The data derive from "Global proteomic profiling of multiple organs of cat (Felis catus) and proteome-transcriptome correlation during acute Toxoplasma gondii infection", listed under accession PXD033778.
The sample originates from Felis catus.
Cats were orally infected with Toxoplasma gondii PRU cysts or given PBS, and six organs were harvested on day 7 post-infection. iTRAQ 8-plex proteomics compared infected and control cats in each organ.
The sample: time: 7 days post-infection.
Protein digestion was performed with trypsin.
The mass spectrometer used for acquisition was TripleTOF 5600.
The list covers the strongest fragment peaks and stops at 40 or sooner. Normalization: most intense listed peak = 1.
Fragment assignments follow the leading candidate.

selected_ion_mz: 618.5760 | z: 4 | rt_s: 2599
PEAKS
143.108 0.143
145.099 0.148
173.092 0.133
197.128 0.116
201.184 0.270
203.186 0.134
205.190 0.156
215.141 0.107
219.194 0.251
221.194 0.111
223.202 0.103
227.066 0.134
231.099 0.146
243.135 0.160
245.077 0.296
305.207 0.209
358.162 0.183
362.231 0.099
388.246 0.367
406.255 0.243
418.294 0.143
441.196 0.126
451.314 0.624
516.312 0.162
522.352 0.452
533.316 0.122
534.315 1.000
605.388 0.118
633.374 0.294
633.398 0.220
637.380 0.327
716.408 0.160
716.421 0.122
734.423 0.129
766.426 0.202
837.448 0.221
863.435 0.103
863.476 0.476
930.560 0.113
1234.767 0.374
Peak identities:
173.092	TA internal
227.066	ED-H2O internal
245.077	ED internal
406.255	b1+
451.314	y1+
516.312	b2-H2O+
522.352	y2+
534.315	b2+
605.388	a3+
633.398	b3+
637.380	y3+
716.421	b4-H2O+
734.423	b4+
766.426	y4+
837.448	y5+
863.476	b5+
Likeliest peptide: [iTRAQ8plex]-TQVTELEDELTAAEDAK[iTRAQ8plex] - firm, 99%
Theoretical neutral mass: 2470.2900 Da
Precursor error: -6.1 ppm
Bonds covered: 10 of 16
Protein match: Myosin heavy chain 14 (MYH14, A0ABI8A7B1)
Residues: 1514-1530
Species: Felis catus
Residues whose order the peaks leave open: L6-A12